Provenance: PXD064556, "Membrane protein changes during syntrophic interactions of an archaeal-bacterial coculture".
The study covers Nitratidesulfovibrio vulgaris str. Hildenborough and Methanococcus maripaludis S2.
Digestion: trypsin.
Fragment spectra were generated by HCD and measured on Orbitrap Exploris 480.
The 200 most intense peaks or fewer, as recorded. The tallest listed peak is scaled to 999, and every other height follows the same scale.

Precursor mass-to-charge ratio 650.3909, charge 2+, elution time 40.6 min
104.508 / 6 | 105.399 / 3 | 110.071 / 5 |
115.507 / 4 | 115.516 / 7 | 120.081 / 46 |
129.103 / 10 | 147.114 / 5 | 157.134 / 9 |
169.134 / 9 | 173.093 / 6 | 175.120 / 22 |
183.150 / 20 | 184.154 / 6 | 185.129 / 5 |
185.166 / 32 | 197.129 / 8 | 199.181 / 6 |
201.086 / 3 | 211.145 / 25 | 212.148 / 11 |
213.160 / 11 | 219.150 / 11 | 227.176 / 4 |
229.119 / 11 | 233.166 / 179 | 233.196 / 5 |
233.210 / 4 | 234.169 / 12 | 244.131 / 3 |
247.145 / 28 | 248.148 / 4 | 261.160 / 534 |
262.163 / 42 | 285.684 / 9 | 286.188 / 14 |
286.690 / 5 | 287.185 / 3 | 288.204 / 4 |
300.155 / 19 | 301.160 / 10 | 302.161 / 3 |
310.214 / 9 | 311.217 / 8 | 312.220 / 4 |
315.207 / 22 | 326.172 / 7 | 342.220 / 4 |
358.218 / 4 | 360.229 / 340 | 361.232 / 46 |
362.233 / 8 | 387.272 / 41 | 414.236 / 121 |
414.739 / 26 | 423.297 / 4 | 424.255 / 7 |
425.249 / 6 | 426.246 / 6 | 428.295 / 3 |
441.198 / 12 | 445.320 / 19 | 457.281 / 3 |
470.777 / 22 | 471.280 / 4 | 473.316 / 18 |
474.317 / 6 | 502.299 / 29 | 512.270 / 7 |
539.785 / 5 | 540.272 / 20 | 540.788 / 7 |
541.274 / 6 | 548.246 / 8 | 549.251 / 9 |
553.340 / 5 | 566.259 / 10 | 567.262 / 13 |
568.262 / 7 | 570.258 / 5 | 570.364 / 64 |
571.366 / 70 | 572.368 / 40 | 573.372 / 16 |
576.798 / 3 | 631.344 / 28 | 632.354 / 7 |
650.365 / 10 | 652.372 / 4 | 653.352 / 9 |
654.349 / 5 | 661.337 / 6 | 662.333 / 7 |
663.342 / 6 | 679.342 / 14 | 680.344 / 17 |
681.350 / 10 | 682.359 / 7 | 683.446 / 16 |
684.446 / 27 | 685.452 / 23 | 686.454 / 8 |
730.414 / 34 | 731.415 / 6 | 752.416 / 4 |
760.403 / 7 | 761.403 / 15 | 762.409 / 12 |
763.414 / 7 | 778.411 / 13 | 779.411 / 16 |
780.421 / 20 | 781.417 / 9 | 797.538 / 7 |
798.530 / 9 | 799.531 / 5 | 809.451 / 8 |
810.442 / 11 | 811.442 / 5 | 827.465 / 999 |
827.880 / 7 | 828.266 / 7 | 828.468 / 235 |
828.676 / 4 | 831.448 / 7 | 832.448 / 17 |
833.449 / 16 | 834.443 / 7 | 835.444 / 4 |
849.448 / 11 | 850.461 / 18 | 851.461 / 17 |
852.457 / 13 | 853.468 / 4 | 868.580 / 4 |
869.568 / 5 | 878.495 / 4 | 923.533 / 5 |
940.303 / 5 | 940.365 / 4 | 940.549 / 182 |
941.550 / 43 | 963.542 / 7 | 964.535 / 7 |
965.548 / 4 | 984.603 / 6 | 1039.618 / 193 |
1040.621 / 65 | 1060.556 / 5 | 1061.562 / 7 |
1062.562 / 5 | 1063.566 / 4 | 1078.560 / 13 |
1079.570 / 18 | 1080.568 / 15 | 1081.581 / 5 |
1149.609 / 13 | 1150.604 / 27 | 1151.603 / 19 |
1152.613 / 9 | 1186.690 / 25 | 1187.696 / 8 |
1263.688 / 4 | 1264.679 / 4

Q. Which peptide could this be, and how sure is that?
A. IFVIPVEDVIR
Confidence in the match: secure
Runners-up: none found

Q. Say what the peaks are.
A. {"120.081": "imm(F)", "169.134": "PV-CO internal", "175.120": "y1", "183.150": "IP-CO internal", "184.154": "IP-CO internal iso1", "185.166": "VI-CO internal", "197.129": "PV internal", "211.145": "IP internal", "213.160": "VI internal", "219.150": "FV-CO internal", "229.119": "VE internal", "233.166": "a2", "234.169": "a2 iso1", "247.145": "FV internal", "248.148": "FV internal iso1", "261.160": "b2", "262.163": "b2 iso1", "288.204": "y2", "310.214": "VIP internal", "326.172": "PVE internal", "342.220": "b3-H2O", "360.229": "b3", "361.232": "b3 iso1", "362.233": "b3 iso2", "387.272": "y3", "414.236": "y7++", "414.739": "y7++ iso1", "441.198": "PVED internal", "445.320": "a4", "457.281": "FVIP internal", "470.777": "y8++", "471.280": "y8++ iso1", "473.316": "b4", "474.317": "b4 iso1", "502.299": "y4", "540.272": "PVEDV internal", "541.274": "PVEDV internal iso1", "570.364": "b5", "631.344": "y5", "653.352": "PVEDVI internal", "730.414": "y6", "731.415": "y6 iso1", "809.451": "y7-H2O", "810.442": "y7-NH3", "811.442": "y7-NH3 iso1", "827.465": "y7", "828.468": "y7 iso1", "940.549": "y8", "941.550": "y8 iso1", "1039.618": "y9", "1040.621": "y9 iso1", "1186.690": "y10", "1187.696": "y10 iso1"}

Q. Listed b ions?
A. b2, b3, b4 and b5.

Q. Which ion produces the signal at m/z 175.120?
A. The ion y1 gives the peak at m/z 175.120; it corresponds to the last residue (R), charge 1+.

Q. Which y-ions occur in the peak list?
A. y1, y2, y3, y4, y5, y6, y7, y8, y9 and y10.

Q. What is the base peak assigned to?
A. m/z 827.465 is identified as y7, representing the last 7 residues (PVEDVIR), charge 1+.